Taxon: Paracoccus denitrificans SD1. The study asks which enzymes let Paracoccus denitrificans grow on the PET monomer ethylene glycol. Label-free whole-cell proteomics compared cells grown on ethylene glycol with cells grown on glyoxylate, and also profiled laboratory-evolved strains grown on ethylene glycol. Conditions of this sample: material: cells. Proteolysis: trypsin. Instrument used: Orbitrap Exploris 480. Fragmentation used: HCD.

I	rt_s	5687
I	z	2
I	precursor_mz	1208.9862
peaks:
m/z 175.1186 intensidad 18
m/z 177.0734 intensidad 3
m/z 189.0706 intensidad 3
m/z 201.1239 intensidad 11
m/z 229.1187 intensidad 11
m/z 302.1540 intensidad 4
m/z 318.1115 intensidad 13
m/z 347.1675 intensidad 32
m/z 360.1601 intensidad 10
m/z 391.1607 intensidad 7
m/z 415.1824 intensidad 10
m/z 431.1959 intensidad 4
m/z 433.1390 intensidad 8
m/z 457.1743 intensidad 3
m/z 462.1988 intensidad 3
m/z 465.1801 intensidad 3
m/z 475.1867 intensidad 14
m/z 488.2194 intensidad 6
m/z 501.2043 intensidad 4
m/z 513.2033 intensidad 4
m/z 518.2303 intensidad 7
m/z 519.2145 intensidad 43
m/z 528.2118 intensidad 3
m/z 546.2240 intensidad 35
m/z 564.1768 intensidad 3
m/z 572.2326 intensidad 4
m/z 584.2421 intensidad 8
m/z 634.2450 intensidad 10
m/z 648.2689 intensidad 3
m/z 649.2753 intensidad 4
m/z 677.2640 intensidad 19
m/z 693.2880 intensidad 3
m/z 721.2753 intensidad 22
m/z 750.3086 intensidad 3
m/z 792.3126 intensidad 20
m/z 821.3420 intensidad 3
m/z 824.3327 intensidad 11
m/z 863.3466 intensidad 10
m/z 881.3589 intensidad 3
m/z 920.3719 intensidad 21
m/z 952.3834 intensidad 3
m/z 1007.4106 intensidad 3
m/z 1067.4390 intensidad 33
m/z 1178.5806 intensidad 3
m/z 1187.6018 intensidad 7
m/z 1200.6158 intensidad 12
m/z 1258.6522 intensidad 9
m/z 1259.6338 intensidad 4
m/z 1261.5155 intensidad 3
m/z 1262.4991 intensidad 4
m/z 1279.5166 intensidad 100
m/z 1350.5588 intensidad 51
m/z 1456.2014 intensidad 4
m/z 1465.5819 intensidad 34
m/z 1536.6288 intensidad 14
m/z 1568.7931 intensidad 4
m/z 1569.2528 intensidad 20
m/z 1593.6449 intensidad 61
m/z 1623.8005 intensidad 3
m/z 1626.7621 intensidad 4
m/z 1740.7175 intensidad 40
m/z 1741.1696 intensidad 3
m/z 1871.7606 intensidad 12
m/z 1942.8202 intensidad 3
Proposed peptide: DLMDAMFGADAPDFGAASDGDGDR (confidence 0.99)
Chemical formula: C99H145N27O40S2 | Error: -0.2 ppm | Matched intensity: 76% | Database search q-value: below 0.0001 | From protein: phosphoglucomutase (alpha-D-glucose-1,6-bisphosphate-dependent) (Pden_4423, A1BAE3) | Protein positions: 259-282 | Organism: Paracoccus denitrificans | Residues whose order the peaks leave open: D1-L2, D10-A11, P12-D13, G22-D23
Peak assignments:
  175.12 y1 +R
  347.17 y3 +GD
  462.20 y4 +D
  519.21 y5 +G
  634.25 y6 +D
  721.28 y7 +S
  792.31 y8 +A
  863.35 y9 +A
  920.37 y10 +G
  1067.44 y11 +F
  1279.52 y13 +PD
  1465.58 y15 +DA
  1536.63 y16 +A
  1593.64 y17 +G
  1740.72 y18 +F
  1871.76 y19 +M
  229.12 b2 +DL
  360.16 b3 +M
  475.19 b4 +D
  546.22 b5 +A
  677.26 b6 +M
  824.33 b7 +F
  881.36 b8 +G
  952.38 b9 +A
  501.20 y5-H2O
  1261.52 y13-H2O
  1262.50 y13-NH3
  457.17 b4-H2O
  528.21 b5-H2O
  201.12 a2
  518.23 a5
  318.11 int MDA
  391.16 int FGAD
  431.20 int LMDA
  465.18 int DAMF